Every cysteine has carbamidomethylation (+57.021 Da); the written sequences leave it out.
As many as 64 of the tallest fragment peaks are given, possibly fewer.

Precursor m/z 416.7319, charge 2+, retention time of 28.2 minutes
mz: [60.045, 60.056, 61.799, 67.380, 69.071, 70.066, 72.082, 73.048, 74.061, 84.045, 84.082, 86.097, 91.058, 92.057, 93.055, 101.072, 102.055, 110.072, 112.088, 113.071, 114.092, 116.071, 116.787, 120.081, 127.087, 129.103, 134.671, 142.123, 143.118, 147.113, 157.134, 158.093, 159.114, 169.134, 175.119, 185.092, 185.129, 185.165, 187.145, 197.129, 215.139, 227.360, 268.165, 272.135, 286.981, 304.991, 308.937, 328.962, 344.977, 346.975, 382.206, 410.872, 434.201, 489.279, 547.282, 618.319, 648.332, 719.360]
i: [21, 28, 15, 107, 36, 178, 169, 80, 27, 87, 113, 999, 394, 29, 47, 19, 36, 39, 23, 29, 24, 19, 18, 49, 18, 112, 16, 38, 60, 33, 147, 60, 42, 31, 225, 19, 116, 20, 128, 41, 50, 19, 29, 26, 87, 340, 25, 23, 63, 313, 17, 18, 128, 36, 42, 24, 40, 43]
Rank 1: IATIGSDR
Probability correct: 0.90
Alternatives: LATIGSDR (prob. 0.10)
Mods: none
Chemical formula: C34H61N11O13
Monoisotopic mass: 831.4450 Da
Bonds covered: 5 of 7
Observed mass: 831.449 Da
Assigned peaks (top candidate):
175.119  y1
434.201  y4
547.282  y5
648.332  y6
719.360  y7
185.129  b2
158.093  y1-17
272.135  y2-18
268.165  b3-18
157.134  a2
60.045  imm(S)
74.061  imm(T)
86.097  imm(L/I)
112.088  imm(R-17)

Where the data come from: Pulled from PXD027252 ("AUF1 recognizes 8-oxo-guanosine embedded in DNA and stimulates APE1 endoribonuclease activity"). The sample originates from Homo sapiens. The protease used was trypsin. Instrument = Q Exactive; fragmentation = HCD.